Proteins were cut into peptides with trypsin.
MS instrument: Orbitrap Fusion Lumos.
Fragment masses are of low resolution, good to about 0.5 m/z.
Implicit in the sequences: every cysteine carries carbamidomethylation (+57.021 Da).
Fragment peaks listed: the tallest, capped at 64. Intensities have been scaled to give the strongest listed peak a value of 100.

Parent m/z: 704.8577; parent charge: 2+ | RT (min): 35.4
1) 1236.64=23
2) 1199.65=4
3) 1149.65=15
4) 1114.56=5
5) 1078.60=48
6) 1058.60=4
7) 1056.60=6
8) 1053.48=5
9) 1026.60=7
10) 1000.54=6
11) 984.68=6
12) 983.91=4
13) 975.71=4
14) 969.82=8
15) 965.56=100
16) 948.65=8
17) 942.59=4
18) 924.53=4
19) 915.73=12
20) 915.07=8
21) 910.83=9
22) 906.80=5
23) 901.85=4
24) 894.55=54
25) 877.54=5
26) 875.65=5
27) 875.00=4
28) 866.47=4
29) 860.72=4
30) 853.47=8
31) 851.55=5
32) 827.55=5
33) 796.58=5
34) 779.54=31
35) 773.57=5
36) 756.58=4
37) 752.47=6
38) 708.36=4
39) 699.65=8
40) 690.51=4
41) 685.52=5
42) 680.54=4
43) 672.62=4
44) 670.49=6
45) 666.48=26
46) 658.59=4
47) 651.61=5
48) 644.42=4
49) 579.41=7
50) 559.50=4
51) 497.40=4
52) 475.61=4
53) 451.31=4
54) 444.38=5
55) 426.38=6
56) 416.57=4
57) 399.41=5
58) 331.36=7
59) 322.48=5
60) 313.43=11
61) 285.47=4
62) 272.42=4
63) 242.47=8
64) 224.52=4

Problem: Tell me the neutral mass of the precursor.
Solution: 1407.701 Da, i.e. (m/z − 1.00728) × 2.

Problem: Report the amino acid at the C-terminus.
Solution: Arginine, R.

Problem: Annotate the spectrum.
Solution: 451.31 y3 | 579.41 y4 | 666.48 y5 | 779.54 y6 | 894.55 y7 | 965.56 y8 | 1078.60 y9 | 1149.65 y10 | 1236.64 y11 | 331.36 b4 | 444.38 b5 | 877.54 y7-NH3 | 948.65 y8-NH3 | 313.43 b4-H2O | 426.38 b5-H2O | 497.40 b6-H2O

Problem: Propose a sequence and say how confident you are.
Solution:
1. ATSALADLSQEFR: 99%